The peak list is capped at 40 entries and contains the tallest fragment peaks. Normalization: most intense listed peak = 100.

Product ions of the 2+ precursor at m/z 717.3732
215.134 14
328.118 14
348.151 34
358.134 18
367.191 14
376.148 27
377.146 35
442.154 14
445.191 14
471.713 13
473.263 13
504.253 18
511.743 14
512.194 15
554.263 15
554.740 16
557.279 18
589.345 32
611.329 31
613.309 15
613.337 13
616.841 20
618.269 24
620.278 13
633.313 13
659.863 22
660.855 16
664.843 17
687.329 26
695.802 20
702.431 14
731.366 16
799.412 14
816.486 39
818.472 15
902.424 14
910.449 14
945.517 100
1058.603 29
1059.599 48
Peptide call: DPYLENLDTIIK (0.99)
Chemical formula: C65H104N14O22
Monoisotopic mass: 1432.7450 Da
Bond coverage: 7 of 11
Observed mass: 1432.732 Da
Matched peaks: 348.15 = a3+, 358.13 = b3-H2O+, 376.15 = b3+, 473.26 = y8++, 589.35 = y5+, 611.33 = y10++, 618.27 = b5+, 659.86 = y11++, 702.43 = y6+, 816.49 = y7+, 945.52 = y8+, 1058.60 = y9+

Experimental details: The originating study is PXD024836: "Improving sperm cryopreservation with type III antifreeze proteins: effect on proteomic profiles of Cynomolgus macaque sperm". The sample: organism: Macaca fascicularis; material: sperm. The protein sample was treated with trypsin for digestion. MS used: timsTOF Pro.